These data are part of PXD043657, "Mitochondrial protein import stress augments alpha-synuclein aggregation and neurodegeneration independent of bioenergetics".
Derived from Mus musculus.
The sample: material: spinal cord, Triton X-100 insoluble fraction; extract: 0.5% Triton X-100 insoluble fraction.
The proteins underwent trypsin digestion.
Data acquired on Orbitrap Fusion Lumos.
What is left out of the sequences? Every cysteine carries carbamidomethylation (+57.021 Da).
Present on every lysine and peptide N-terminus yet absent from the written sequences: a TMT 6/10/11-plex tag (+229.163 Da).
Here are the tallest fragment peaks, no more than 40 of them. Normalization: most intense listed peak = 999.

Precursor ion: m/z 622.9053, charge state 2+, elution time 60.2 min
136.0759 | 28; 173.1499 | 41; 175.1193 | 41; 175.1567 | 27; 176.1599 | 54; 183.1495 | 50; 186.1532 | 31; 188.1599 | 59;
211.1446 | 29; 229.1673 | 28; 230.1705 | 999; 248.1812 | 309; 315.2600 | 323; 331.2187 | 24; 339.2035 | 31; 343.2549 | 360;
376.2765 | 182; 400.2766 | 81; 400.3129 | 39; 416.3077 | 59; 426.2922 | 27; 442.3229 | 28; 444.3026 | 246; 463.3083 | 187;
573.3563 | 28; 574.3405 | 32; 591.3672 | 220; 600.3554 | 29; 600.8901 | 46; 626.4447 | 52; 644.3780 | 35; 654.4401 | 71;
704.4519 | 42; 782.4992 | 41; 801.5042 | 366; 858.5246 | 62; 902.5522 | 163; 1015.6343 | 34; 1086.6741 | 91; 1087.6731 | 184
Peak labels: 183.1495: int. PI-CO, 211.1446: int. PI, 230.1705: intact tag, 315.2600: a1, 339.2035: int. PIQ, 343.2549: b1, 376.2765: y1, 416.3077: a2, 426.2922: b2-H2O, 444.3026: b2, 463.3083: y2, 573.3563: y3-H2O, 574.3405: y3-NH3, 591.3672: y3, 626.4447: a4, 654.4401: b4, 704.4519: y4, 782.4992: b5, 801.5042: y5, 902.5522: y6
Hits:
#1 ITPIQSK - 99%
Mods: only the fixed ones
Error: +4.4 ppm
Intensity explained: 73%
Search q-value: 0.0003
From protein: Adenylate kinase 4, mitochondrial (Ak4, Q9WUR9)
Position in protein: 214-220
Taxon: Mus musculus
Residues whose order the peaks leave open: none